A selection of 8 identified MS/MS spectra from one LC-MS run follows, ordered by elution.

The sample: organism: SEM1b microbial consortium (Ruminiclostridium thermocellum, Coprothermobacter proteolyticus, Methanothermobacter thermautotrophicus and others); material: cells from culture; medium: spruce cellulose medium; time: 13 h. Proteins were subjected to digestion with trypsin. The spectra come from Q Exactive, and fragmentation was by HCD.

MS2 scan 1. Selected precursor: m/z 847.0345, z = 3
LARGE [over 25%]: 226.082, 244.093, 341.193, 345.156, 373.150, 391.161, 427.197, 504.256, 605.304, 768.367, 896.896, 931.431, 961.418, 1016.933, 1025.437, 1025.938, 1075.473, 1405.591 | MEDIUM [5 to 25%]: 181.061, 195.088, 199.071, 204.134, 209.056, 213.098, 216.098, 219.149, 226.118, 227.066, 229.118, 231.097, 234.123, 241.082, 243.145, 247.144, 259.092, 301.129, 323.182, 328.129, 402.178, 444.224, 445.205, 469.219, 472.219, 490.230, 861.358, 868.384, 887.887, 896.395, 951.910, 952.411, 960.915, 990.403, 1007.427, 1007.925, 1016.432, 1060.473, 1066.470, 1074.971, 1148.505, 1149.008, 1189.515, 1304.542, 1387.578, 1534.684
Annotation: 204.134 -> y2 | 341.193 -> y3 | 504.256 -> y4 | 605.304 -> y5 | 768.367 -> y6 | 931.431 -> y7 | 1060.473 -> y8 | 1189.515 -> y9 | 1304.542 -> y10 | 1405.591 -> y11 | 896.395 -> y15^2 | 960.915 -> y16^2 | 1025.437 -> y17^2 | 1074.971 -> y18^2 | 1148.505 -> y19^2 | 244.093 -> b2 | 391.161 -> b3 | 490.230 -> b4 | 323.182 -> y3-H2O | 1387.578 -> y11-H2O | 887.887 -> y15-NH3^2 | 951.910 -> y16-H2O^2 | 952.411 -> y16-NH3^2 | 1016.432 -> y17-H2O^2 | 1016.933 -> y17-NH3^2 | 226.082 -> b2-H2O | 227.066 -> b2-NH3 | 373.150 -> b3-H2O | 472.219 -> b4-H2O | 216.098 -> a2 | 195.088 -> internal HG | 219.149 -> internal FV-CO | 229.118 -> internal VE | 231.097 -> internal EE-CO | 241.082 -> internal EE-H2O | 243.145 -> internal NK | 247.144 -> internal FV | 259.092 -> internal EE | 301.129 -> internal YH | 402.178 -> internal TYH | 896.896 -> y15^2 isotope | 961.418 -> y16^2 isotope | 1025.938 -> y17^2 isotope | 1075.473 -> y18^2 isotope | 1149.008 -> y19^2 isotope
Peptide: ENFVEEGSNKTDEEYYTYHGK
Match confidence: 99%
Alternative assignments: none
PTMs: none | Matched intensity: 82% | Protein match: DUF177 domain-containing protein (Cthe_1027, A3DE80) | Taxon: Acetivibrio thermocellus | Observed mass: 2538.082 Da | Order taken from the database: E1-N2, G7-K10, G20-K21

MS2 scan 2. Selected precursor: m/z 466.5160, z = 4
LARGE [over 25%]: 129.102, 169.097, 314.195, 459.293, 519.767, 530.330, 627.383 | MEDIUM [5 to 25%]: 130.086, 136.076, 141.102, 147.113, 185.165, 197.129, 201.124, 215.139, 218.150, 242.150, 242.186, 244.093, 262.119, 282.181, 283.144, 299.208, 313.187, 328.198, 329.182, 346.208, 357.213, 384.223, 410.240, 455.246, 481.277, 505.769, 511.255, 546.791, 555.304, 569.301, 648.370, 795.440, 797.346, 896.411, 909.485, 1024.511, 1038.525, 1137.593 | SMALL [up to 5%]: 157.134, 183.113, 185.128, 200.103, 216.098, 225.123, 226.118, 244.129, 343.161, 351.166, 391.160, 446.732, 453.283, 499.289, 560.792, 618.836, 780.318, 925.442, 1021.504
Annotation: 147.113 -> y1 | 218.150 -> y2 | 346.208 -> y3 | 459.293 -> y4 | 530.330 -> y5 | 627.383 -> y6 | 314.195 -> y6^2 | 242.186 -> b2 | 357.213 -> b3 | 648.370 -> b5 | 795.440 -> b6 | 909.485 -> b7 | 455.246 -> b7^2 | 1038.525 -> b8 | 519.767 -> b8^2 | 1137.593 -> b9 | 569.301 -> b9^2 | 618.836 -> b10^2 | 129.102 -> y1-H2O | 130.086 -> y1-NH3 | 201.124 -> y2-NH3 | 328.198 -> y3-H2O | 329.182 -> y3-NH3 | 446.732 -> b7-NH3^2 | 1021.504 -> b8-NH3 | 511.255 -> b8-NH3^2 | 560.792 -> b9-NH3^2 | 141.102 -> internal PA-CO | 157.134 -> internal AL-CO | 169.097 -> internal PA | 185.128 -> internal AL | 197.129 -> internal VP | 200.103 -> internal QA | 216.098 -> internal NE-CO | 242.150 -> internal LQ | 244.093 -> internal NE | 244.129 -> internal KD | 262.119 -> internal FN | 282.181 -> internal PAL | 313.187 -> internal ALQ | 343.161 -> internal NEV | 384.223 -> internal ALQA | 391.160 -> internal FNE | 410.240 -> internal PALQ | 481.277 -> internal PALQA | 136.076 -> Y immonium
Peptide: LKDKYFNEVVPALQAK
Match confidence: 99%
Alternative assignments: none
PTMs: none | Matched intensity: 85% | Protein match: Large ribosomal subunit protein uL5 (rplE, A3DJI4) | Taxon: Acetivibrio thermocellus | Observed mass: 1862.035 Da | Order taken from the database: L1-K2, K4-Y5

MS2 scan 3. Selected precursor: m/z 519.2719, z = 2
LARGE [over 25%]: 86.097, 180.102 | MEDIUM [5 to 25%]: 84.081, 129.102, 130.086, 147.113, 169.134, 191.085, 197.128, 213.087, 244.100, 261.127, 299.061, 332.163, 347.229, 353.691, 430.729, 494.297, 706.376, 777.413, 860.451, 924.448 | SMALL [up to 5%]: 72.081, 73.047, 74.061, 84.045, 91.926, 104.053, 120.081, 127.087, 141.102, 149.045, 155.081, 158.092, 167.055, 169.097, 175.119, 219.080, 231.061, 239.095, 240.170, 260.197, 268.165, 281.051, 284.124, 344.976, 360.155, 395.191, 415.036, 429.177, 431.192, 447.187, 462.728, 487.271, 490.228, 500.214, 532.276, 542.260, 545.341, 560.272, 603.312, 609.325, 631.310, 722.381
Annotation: 147.113 -> y1 | 260.197 -> y2 | 347.229 -> y3 | 494.297 -> y4 | 609.325 -> y5 | 706.376 -> y6 | 353.691 -> y6^2 | 777.413 -> y7 | 924.448 -> y8 | 462.728 -> y8^2 | 261.127 -> b2 | 332.163 -> b3 | 129.102 -> y1-H2O | 130.086 -> y1-NH3 | 860.451 -> y8-CH4SO | 430.729 -> y8-CH4SO^2 | 197.128 -> b2-CH4SO | 268.165 -> b3-CH4SO | 487.271 -> p-CH4SO^2 | 141.102 -> internal AP-CO | 169.097 -> internal AP | 191.085 -> internal M[Oxidation]A-CO | 213.087 -> internal PD | 219.080 -> internal M[Oxidation]A | 284.124 -> internal APD | 360.155 -> internal PDF | 431.192 -> internal APDF | 447.187 -> internal PDFS | 560.272 -> internal PDFSL | 84.081 -> K-NH3 immonium | 86.097 -> L/I immonium | 104.053 -> M immonium | 120.081 -> F immonium
Peptide: IM[Oxidation]APDFSLK
Match confidence: 99%
Alternative assignments: none
PTMs: oxidation on M2 | Matched intensity: 69% | Protein match: Alkyl hydroperoxide reductase/ Thiol specific antioxidant/ Mal allergen (Cthe_1947, A3DGT6) | Taxon: Acetivibrio thermocellus | Observed mass: 1036.529 Da | Order taken from the database: none

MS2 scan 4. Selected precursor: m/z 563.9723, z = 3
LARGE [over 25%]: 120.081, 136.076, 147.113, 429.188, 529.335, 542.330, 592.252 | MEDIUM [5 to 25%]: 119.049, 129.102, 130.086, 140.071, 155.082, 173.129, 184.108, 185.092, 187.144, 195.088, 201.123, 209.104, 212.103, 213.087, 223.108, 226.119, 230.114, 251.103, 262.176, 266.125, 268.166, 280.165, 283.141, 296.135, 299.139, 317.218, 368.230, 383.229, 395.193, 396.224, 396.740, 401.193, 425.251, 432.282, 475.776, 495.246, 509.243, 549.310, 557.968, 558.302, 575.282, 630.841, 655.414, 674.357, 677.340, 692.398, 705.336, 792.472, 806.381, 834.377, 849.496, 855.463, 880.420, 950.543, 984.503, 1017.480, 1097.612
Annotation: 147.113 -> y1 | 317.218 -> y3 | 542.330 -> y5 | 655.414 -> y6 | 792.472 -> y7 | 396.740 -> y7^2 | 849.496 -> y8 | 425.251 -> y8^2 | 950.543 -> y9 | 475.776 -> y9^2 | 1097.612 -> y10 | 549.310 -> y10^2 | 630.841 -> y11^2 | 674.357 -> y12^2 | 230.114 -> b2 | 129.102 -> y1-H2O | 130.086 -> y1-NH3 | 212.103 -> b2-H2O | 213.087 -> b2-NH3 | 575.282 -> b5-H2O | 880.420 -> b8-H2O | 1017.480 -> b9-H2O | 509.243 -> b9-H2O^2 | 557.968 -> p-H2O^3 | 173.129 -> internal LS-CO | 195.088 -> internal GH | 201.123 -> internal LS | 223.108 -> internal SY-CO | 226.119 -> internal PQ | 251.103 -> internal SY | 283.141 -> internal PQG | 296.135 -> internal TGH | 396.224 -> internal IPQG | 120.081 -> F immonium | 136.076 -> Y immonium | 558.302 -> p-H2O^3 isotope
Peptide: QTLSYFTGHIPQGIK
Match confidence: 99%
Alternative assignments: none
PTMs: none | Matched intensity: 62% | Protein match: DUF4364 family protein (Cthe_0165, A3DBS7) | Taxon: Acetivibrio thermocellus | Observed mass: 1688.895 Da | Order taken from the database: Q1-T2, P11-Q12, G13-I14

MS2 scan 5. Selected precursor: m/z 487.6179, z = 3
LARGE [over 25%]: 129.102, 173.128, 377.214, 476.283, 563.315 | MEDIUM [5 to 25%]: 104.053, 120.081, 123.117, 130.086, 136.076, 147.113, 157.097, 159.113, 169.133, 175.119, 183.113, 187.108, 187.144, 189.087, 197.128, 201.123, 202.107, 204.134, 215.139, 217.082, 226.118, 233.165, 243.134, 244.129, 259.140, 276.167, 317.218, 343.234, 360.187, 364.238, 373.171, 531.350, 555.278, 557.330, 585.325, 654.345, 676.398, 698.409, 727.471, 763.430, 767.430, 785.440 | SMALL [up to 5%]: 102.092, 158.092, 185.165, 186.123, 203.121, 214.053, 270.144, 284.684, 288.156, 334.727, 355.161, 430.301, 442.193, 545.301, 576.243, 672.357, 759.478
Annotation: 175.119 -> y1 | 276.167 -> y2 | 377.214 -> y3 | 476.283 -> y4 | 563.315 -> y5 | 676.398 -> y6 | 763.430 -> y7 | 244.129 -> b2 | 373.171 -> b3 | 585.325 -> b5 | 698.409 -> b6 | 785.440 -> b7 | 158.092 -> y1-NH3 | 259.140 -> y2-NH3 | 360.187 -> y3-NH3 | 545.301 -> y5-H2O | 226.118 -> b2-H2O | 355.161 -> b3-H2O | 767.430 -> b7-H2O | 557.330 -> a5 | 159.113 -> internal SV-CO | 173.128 -> internal LS-CO | 183.113 -> internal LS-H2O | 187.108 -> internal SV | 201.123 -> internal LS | 215.139 -> internal EL-CO | 243.134 -> internal EL | 270.144 -> internal SIS-H2O | 288.156 -> internal SIS
Peptide: DKELVLSISVTTR
Match confidence: 99%
Alternative assignments: none
PTMs: none | Matched intensity: 56% | Protein match: Guanylate kinase (gmk, B5Y9P6) | Taxon: Coprothermobacter proteolyticus | Observed mass: 1459.832 Da | Order taken from the database: D1-K2, L4-V5

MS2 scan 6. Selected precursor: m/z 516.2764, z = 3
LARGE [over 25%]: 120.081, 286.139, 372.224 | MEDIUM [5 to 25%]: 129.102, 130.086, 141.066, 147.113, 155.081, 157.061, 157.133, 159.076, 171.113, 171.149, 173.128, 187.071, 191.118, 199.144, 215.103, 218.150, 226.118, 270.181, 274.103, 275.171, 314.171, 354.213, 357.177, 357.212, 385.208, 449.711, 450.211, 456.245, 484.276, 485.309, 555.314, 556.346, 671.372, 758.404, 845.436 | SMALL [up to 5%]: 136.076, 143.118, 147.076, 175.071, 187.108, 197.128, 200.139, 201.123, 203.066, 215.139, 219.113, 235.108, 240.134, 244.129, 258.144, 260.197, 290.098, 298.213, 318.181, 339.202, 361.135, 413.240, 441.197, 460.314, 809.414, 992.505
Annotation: 147.113 -> y1 | 218.150 -> y2 | 275.171 -> y3 | 372.224 -> y4 | 485.309 -> y5 | 556.346 -> y6 | 671.372 -> y7 | 758.404 -> y8 | 845.436 -> y9 | 992.505 -> y10 | 187.071 -> b2 | 286.139 -> b3 | 385.208 -> b4 | 484.276 -> b5 | 555.314 -> b6 | 129.102 -> y1-H2O | 130.086 -> y1-NH3 | 200.139 -> y2-H2O | 201.123 -> y2-NH3 | 354.213 -> y4-H2O | 159.076 -> a2 | 258.144 -> a3 | 357.212 -> a4 | 143.118 -> internal VA-CO | 147.076 -> internal SS-CO | 155.081 -> internal PG | 157.061 -> internal SS-H2O | 171.113 -> internal VA | 171.149 -> internal VV-CO | 175.071 -> internal SS | 187.108 -> internal DV-CO | 191.118 -> internal AF-CO | 199.144 -> internal VV | 203.066 -> internal SD | 215.103 -> internal DV | 219.113 -> internal AF | 226.118 -> internal PGA | 235.108 -> internal FS | 270.181 -> internal VVA | 274.103 -> internal SDA | 290.098 -> internal SSD | 298.213 -> internal VVV | 314.171 -> internal DVV | 318.181 -> internal VAF | 339.202 -> internal ALPG | 361.135 -> internal SSDA | 413.240 -> internal DVVV | 120.081 -> F immonium
Peptide: ADVVVAFSSDALPGAK
Match confidence: 99%
Alternative assignments: none
PTMs: none | Matched intensity: 85% | Protein match: Pyruvate:ferredoxin oxidoreductase and related 2-oxoacid:ferredoxin oxidoreductases, gamma subunit (porG, B5Y9E1) | Taxon: Coprothermobacter proteolyticus | Observed mass: 1545.807 Da | Order taken from the database: A1-D2

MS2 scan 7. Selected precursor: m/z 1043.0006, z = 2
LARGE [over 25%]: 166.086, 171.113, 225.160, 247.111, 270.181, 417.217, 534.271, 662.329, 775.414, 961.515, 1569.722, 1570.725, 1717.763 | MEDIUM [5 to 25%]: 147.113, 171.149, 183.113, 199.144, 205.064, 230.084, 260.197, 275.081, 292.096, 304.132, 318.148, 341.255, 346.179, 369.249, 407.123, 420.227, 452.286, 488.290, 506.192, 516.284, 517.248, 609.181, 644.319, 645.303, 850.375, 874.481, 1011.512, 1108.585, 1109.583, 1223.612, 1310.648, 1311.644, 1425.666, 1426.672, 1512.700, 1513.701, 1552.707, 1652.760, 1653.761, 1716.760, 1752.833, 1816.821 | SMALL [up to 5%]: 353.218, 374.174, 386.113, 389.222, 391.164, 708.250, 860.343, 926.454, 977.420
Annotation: 147.113 -> y1 | 260.197 -> y2 | 420.227 -> y3 | 534.271 -> y4 | 662.329 -> y5 | 775.414 -> y6 | 874.481 -> y7 | 961.515 -> y8 | 1108.585 -> y9 | 1223.612 -> y10 | 1310.648 -> y11 | 1425.666 -> y12 | 1512.700 -> y13 | 1569.722 -> y14 | 1716.760 -> y15 | 171.113 -> b2 | 270.181 -> b3 | 369.249 -> b4 | 516.284 -> b5 | 977.420 -> b10 | 517.248 -> y4-NH3 | 645.303 -> y5-NH3 | 1552.707 -> y14-NH3 | 1652.760 -> y15-CH4SO | 850.375 -> y15-NH3^2 | 452.286 -> b5-CH4SO | 341.255 -> a4 | 488.290 -> a5 | 171.149 -> internal VV-CO | 199.144 -> internal VV | 205.064 -> internal M[Oxidation]G | 247.111 -> internal VM[Oxidation] | 275.081 -> internal NC[Carbamidomethyl] | 292.096 -> internal M[Oxidation]GS | 304.132 -> internal VM[Oxidation]G | 346.179 -> internal VVM[Oxidation] | 391.164 -> internal VM[Oxidation]GS | 407.123 -> internal M[Oxidation]GSD | 417.217 -> internal AVVM[Oxidation] | 1109.583 -> y9 isotope | 1311.644 -> y11 isotope | 1426.672 -> y12 isotope | 1513.701 -> y13 isotope | 1570.725 -> y14 isotope | 1653.761 -> y15-CH4SO isotope | 1717.763 -> y15 isotope
Peptide: VAVVM[Oxidation]GSDSDFSVLQNC[Carbamidomethyl]IK
Match confidence: 99%
Alternative assignments: none
PTMs: oxidation on M5 and carbamidomethylation on C17 | Matched intensity: 86% | Protein match: N5-carboxyaminoimidazole ribonucleotide mutase (purE, A3DEV3) | Taxon: Acetivibrio thermocellus | Observed mass: 2083.987 Da | Order taken from the database: V1-A2

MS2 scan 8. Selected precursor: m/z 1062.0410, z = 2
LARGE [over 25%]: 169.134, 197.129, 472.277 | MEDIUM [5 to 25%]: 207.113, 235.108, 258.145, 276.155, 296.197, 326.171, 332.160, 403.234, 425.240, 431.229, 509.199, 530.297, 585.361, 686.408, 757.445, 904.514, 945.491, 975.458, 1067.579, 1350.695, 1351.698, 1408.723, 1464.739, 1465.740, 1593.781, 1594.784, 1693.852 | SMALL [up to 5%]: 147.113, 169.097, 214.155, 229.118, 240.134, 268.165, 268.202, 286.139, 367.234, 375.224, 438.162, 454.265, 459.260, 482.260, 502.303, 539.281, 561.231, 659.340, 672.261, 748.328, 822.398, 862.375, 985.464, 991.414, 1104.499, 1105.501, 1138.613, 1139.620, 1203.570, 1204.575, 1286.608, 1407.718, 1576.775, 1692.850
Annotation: 147.113 -> y1 | 276.155 -> y2 | 375.224 -> y3 | 472.277 -> y4 | 585.361 -> y5 | 686.408 -> y6 | 757.445 -> y7 | 904.514 -> y8 | 1067.579 -> y9 | 1138.613 -> y10 | 1350.695 -> y12 | 1407.718 -> y13 | 1464.739 -> y14 | 1593.781 -> y15 | 1692.850 -> y16 | 235.108 -> b2 | 332.160 -> b3 | 431.229 -> b4 | 530.297 -> b5 | 659.340 -> b6 | 985.464 -> b10 | 258.145 -> y2-H2O | 454.265 -> y4-H2O | 207.113 -> a2 | 403.234 -> a4 | 502.303 -> a5 | 169.097 -> internal AP | 169.134 -> internal PV-CO | 197.129 -> internal PV | 229.118 -> internal VE | 268.165 -> internal APV | 286.139 -> internal VEG | 296.197 -> internal PVV | 326.171 -> internal PVE | 367.234 -> internal APVV | 425.240 -> internal PVVE | 482.260 -> internal PVVEG | 539.281 -> internal PVVEGG | 1139.620 -> y10 isotope | 1351.698 -> y12 isotope | 1408.723 -> y13 isotope | 1465.740 -> y14 isotope | 1594.784 -> y15 isotope | 1693.852 -> y16 isotope
Peptide: YAPVVEGGPDAYFATIPVEK
Match confidence: 99%
Alternative assignments: none
PTMs: none | Matched intensity: 87% | Protein match: Pyrrolidone-carboxylate peptidase (pcp, B5Y5X6) | Taxon: Coprothermobacter proteolyticus | Observed mass: 2122.067 Da | Order taken from the database: Y1-A2, P9-D10